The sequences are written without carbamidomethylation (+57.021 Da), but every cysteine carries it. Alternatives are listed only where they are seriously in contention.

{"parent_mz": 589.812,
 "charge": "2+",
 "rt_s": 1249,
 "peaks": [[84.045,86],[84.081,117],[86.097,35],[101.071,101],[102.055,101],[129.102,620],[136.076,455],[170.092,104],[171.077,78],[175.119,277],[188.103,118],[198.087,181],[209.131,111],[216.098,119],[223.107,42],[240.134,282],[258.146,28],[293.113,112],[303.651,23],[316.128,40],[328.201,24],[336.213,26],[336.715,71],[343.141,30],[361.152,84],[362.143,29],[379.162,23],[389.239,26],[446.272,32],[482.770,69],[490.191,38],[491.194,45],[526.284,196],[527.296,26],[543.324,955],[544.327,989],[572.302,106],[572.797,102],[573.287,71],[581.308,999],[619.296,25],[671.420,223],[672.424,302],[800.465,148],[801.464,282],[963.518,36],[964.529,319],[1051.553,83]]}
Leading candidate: QSYEKPTAVR
Estimated confidence: 0.99
Could also be: -
Chemical formula: C51H83N15O17
Intensity explained: 43%
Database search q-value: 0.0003
From protein: 30S ribosomal protein S21 (rpsU, Q8VRF1)
Protein positions: 36-45
Measured neutral mass: 1177.609 Da
Order not shown by the fragments: Q1-S2, T7-V9
Annotation: {"immonium E-18": 84.045, "immonium K-17": 84.081, "a1": 101.071, "immonium E": 102.055, "immonium Y": 136.076, "y1": 175.119, "a2": 188.103, "b2-18": 198.087, "b2": 216.098, "internal EK-18": 240.134, "internal EK": 258.146, "internal YE": 293.113, "y3-17": 328.201, "y6^2": 336.213, "b3-18": 361.152, "b3": 379.162, "y4": 446.272, "b4-18": 490.191, "y5": 543.324, "y6": 671.420, "y7": 800.465, "y8": 963.518}

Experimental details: This one is from Burkholderia sp. H5.7(2011). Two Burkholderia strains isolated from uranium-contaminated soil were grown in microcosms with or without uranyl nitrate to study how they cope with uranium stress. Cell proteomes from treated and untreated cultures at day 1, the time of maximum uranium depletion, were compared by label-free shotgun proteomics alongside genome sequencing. The proteins were cleaved with trypsin. The instrument used was Q Exactive.